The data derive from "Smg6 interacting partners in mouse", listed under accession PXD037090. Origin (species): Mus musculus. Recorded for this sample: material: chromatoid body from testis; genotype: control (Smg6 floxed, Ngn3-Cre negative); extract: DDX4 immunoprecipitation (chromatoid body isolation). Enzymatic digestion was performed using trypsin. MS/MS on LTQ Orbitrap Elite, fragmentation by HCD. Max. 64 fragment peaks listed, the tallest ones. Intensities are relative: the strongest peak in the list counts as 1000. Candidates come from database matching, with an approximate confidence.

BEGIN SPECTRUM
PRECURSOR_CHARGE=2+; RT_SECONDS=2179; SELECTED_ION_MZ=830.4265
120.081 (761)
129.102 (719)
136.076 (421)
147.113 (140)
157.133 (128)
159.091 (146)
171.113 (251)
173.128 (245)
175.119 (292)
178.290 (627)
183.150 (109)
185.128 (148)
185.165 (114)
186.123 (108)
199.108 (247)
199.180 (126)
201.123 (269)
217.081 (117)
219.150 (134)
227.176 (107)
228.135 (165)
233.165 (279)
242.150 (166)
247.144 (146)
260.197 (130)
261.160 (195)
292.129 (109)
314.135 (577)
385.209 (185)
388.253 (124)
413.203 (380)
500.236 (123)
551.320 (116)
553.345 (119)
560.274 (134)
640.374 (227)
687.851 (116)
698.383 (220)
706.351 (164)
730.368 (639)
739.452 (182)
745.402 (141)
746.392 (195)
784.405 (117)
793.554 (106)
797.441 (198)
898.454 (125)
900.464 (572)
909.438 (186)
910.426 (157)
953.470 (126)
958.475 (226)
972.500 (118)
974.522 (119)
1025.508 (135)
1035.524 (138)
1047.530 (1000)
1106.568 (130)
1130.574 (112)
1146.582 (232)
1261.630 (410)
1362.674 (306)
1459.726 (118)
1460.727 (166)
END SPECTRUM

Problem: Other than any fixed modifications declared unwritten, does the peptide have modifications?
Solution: Nope.

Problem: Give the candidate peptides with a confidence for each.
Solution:
  LSPTDVFCVFYQLK, 99%

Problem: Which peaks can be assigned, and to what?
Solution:
* 1047.530 = y8
* 120.081 = immonium F
* 129.102 = y1-H2O
* 730.368 = y12^2+
* 314.135 = int(PTD)
* 900.464 = y7
* 136.076 = immonium Y
* 1261.630 = y10
* 413.203 = int(PTDV)
* 1362.674 = y11
* 201.123 = b2
* 173.128 = a2
* 698.383 = y5
* 1460.727 = y12 isotope
* 147.113 = y1
* 560.274 = int(PTDVF)
* 260.197 = y2
* 388.253 = y3
* 1459.726 = y12
* 551.320 = y4